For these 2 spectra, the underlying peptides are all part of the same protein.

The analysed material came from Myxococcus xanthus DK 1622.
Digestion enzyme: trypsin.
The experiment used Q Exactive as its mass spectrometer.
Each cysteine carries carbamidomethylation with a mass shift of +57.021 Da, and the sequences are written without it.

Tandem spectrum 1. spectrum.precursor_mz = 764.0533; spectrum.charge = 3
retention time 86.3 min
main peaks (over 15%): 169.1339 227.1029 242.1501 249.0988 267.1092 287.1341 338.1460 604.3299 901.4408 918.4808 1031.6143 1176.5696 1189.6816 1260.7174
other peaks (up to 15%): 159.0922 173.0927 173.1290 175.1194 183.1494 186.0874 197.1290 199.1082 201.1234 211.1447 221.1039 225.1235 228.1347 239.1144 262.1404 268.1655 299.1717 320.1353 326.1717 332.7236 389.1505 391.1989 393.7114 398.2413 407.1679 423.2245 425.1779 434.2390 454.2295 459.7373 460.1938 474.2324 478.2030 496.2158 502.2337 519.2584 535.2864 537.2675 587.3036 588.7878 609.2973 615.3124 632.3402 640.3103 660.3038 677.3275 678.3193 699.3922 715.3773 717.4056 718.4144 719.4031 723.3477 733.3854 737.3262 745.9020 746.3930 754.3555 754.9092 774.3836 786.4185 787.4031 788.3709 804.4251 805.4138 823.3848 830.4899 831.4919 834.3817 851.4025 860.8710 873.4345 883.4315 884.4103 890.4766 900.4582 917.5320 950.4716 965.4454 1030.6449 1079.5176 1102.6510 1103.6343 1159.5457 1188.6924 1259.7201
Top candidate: LQGYGITANPVPEVQWNFEK
Conf.: 99%
Fragment ions: 423.2245 (y3+), 537.2675 (y4+), 723.3477 (y5+), 851.4025 (y6+), 950.4716 (y7+), 1079.5176 (y8+), 1176.5696 (y9+), 588.7878 (y9++), 242.1501 (b2+), 299.1717 (b3+), 519.2584 (b5+), 632.3402 (b6+), 733.3854 (b7+), 804.4251 (b8+), 834.3817 (y6-NH3+), 1159.5457 (y9-NH3+), 225.1235 (b2-NH3+), 502.2337 (b5-NH3+), 615.3124 (b6-NH3+), 715.3773 (b7-H2O+), 786.4185 (b8-H2O+), 787.4031 (b8-NH3+), 900.4582 (b9-H2O+), 901.4408 (b9-NH3+), 287.1341 (TAN internal), 326.1717 (VPE internal), 391.1989 (GYGI internal), 454.2295 (PEVQ internal), 640.3103 (PEVQW internal), 754.3555 (PEVQWN internal), 159.0922 (imm W)
Likely also present: EHASALSLLGMLQR/2 at m/z 763.41, with 175.1194 (y1+), 267.1092 (b2+), 338.1460 (b3+), 425.1779 (b4+), 496.2158 (b5+), 609.2973 (b6+), 717.4056 (y6+), 830.4899 (y7+), 1259.7201 (y12+)

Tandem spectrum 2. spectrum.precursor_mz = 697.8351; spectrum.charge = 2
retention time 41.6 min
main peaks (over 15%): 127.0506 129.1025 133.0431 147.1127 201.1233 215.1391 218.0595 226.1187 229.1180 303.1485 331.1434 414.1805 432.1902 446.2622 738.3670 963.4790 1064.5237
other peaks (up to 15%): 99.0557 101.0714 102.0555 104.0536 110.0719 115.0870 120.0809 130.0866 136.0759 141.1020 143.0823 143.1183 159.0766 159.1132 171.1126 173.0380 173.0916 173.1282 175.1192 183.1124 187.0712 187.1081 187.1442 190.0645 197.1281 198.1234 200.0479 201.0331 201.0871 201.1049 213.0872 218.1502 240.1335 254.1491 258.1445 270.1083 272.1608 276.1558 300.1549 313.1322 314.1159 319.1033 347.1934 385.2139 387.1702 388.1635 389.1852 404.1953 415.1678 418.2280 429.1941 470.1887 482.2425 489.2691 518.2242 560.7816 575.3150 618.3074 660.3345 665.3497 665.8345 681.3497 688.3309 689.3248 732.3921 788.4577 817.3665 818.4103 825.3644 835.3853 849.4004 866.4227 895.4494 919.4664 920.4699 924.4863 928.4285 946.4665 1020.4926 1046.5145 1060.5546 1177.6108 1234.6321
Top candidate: CGLTPQYEGLEK
Conf.: 99%
Fragment ions: 147.1127 (y1+), 276.1558 (y2+), 446.2622 (y4+), 738.3670 (y6+), 866.4227 (y7+), 963.4790 (y8+), 482.2425 (y8++), 1064.5237 (y9+), 1177.6108 (y10+), 1234.6321 (y11+), 218.0595 (b2+), 331.1434 (b3+), 432.1902 (b4+), 129.1025 (y1-H2O+), 130.0866 (y1-NH3+), 258.1445 (y2-H2O+), 849.4004 (y7-NH3+), 1046.5145 (y9-H2O+), 200.0479 (b2-H2O+), 313.1322 (b3-H2O+), 414.1805 (b4-H2O+), 133.0431 (a1+), 190.0645 (a2+), 303.1485 (a3+), 404.1953 (a4+), 689.3248 (p-NH3++), 143.1183 (GL-CO internal), 159.0766 (EG-CO internal), 171.1126 (GL internal), 187.0712 (EG internal), 187.1442 (LT-CO internal), 197.1281 (LT-H2O internal), 198.1234 (PQ-CO internal), 215.1391 (LT internal), 226.1187 (PQ internal), 254.1491 (GLT-H2O internal), 272.1608 (GLT internal), 300.1549 (EGL internal), 389.1852 (PQY internal), 518.2242 (PQYE internal), 688.3309 (PQYEGL internal), 101.0714 (imm Q), 102.0555 (imm E), 136.0759 (imm Y)

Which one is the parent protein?
Glutathione peroxidase (MXAN_7090, Q1CWM0).

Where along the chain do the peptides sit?
CGLTPQYEGLEK (37-48), LQGYGITANPVPEVQWNFEK (128-147).

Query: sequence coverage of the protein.
17%, that is 32 of 183 residues.